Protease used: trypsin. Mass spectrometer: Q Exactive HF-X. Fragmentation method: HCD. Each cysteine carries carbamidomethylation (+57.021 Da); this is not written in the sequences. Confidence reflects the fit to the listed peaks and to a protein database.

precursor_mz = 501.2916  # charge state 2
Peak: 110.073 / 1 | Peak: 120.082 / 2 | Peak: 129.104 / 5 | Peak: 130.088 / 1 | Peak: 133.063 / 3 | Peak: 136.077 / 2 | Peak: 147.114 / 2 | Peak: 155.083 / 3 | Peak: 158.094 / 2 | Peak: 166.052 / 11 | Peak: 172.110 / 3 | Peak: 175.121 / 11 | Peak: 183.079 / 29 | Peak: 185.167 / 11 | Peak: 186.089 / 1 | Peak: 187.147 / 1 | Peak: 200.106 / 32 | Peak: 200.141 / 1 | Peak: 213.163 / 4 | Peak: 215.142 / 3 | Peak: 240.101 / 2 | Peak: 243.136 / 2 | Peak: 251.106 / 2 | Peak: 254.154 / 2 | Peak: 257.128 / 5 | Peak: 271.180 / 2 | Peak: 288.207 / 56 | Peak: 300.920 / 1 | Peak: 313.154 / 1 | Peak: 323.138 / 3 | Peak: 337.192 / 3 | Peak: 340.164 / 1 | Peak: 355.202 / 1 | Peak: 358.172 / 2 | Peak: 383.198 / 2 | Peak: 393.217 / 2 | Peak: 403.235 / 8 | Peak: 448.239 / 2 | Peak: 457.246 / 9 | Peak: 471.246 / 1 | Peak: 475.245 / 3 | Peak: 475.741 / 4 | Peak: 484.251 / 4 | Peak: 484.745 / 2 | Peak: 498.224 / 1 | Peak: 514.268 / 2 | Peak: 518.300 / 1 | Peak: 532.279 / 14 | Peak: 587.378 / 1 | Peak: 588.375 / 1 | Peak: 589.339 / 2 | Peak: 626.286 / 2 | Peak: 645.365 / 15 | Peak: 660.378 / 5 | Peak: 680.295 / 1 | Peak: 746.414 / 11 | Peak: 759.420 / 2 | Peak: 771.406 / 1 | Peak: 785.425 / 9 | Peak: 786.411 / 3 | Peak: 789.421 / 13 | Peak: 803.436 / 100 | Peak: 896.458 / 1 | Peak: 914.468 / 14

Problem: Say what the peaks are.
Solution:
158.094  y1-NH3
175.121  y1
185.167  a2
213.163  b2
271.180  y2-NH3
288.207  y2
518.300  y4
589.339  y5
660.378  y6
771.406  y7-H2O
789.421  y7

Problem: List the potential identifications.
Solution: {"VIEAATEIR": 0.99}
Likely also present: AQGTLEDLR, 2+, precursor 501.77. Ions: b2 200.106, b3 257.128, y3 403.235, y4 532.279, y5 645.365, y6 746.414, y7 803.436